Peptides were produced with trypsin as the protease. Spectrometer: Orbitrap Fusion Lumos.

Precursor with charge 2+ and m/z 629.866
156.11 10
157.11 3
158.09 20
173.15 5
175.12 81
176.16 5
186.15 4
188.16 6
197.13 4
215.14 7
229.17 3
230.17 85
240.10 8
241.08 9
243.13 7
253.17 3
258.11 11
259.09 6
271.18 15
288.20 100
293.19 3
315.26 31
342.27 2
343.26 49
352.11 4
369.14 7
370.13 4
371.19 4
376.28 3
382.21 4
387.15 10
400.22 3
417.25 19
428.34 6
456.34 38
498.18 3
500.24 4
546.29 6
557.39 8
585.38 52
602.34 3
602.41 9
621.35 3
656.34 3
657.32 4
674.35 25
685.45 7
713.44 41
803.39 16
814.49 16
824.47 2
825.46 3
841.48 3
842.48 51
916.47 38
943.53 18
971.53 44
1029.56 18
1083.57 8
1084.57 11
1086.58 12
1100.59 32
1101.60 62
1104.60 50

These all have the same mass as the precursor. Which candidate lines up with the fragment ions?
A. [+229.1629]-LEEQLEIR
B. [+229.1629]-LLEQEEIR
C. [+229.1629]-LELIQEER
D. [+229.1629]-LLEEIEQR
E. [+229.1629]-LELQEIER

Choice B, [+229.1629]-LLEQEEIR. Tally of matched b and y ions: 7 for A, 13 for B, 5 for C, 7 for D and 9 for E.

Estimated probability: 0.99
What each peak is: 175.12 = y1 +R | 288.20 = y2 +I | 417.25 = y3 +E | 546.29 = y4 +E | 674.35 = y5 +Q | 803.39 = y6 +E | 916.47 = y7 +L | 343.26 = b1 +[+229.1629]-L | 456.34 = b2 +L | 585.38 = b3 +E | 713.44 = b4 +Q | 842.48 = b5 +E | 971.53 = b6 +E | 157.11 = y1-H2O | 158.09 = y1-NH3 | 271.18 = y2-NH3 | 400.22 = y3-NH3 | 656.34 = y5-H2O | 657.32 = y5-NH3 | 824.47 = b5-H2O | 825.46 = b5-NH3 | 315.26 = a1 | 428.34 = a2 | 557.39 = a3 | 685.45 = a4 | 814.49 = a5 | 943.53 = a6 | 621.35 = prec-NH3^2 | 215.14 = LE-CO internal | 240.10 = EQ-H2O internal | 241.08 = EE-H2O internal | 243.13 = LE internal | 258.11 = EQ internal | 259.09 = EE internal | 369.14 = EQE-H2O internal | 371.19 = LEQ internal | 387.15 = EQE internal | 500.24 = LEQE internal | 230.17 = whole tag